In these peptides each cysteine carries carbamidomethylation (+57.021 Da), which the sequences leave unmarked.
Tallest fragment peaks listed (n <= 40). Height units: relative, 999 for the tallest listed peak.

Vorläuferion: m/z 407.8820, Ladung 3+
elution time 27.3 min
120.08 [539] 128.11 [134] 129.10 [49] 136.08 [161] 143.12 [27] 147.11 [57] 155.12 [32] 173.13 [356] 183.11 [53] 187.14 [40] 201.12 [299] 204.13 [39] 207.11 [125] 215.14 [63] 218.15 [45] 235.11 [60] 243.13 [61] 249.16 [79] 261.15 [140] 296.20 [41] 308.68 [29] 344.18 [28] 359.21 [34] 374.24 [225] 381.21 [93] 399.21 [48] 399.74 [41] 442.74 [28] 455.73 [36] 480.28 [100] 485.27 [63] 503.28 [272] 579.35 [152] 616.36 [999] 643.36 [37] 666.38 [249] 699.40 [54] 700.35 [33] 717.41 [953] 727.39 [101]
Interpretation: unknown
Measured neutral mass: 1220.624 Da

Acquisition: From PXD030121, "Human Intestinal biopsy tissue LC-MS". Sample organism: Homo sapiens. The sample: material: colon biopsy tissue; clinical group: severe ulcerative colitis; treatment: none (no infliximab history). Peptides were produced with trypsin as the protease. Instrument: Orbitrap Exploris 480 (fragmentation by HCD).